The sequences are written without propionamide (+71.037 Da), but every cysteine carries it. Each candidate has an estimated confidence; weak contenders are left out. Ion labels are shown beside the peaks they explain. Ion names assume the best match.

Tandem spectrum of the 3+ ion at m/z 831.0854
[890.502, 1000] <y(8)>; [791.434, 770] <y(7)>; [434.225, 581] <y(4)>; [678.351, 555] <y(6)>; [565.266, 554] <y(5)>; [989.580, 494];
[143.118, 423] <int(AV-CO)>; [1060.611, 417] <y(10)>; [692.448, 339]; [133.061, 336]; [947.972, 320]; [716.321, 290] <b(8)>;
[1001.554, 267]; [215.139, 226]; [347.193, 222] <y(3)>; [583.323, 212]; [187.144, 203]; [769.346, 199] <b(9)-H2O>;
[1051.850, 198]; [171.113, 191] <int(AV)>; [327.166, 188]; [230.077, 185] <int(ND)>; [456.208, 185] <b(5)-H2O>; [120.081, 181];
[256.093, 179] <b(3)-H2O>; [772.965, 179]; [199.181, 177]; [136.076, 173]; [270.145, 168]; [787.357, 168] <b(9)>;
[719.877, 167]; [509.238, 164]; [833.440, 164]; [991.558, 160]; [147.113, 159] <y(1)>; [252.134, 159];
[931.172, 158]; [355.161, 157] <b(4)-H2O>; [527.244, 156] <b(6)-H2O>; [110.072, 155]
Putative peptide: EGSVTAGNASSLNDGAAVVLLMSAEK (prob. 0.90)
Formula: C103H175N29O40S | Calculated monoisotopic mass: 2490.2272 Da | Intensity explained: 57% | Bond coverage: 10 of 25 | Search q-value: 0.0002 | Neutral mass: 2490.234 Da | Order not shown by the fragments: E1-N8, S10-A16, A17-V18, A24-E25

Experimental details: Digest: trypsin. Measured on Q Exactive.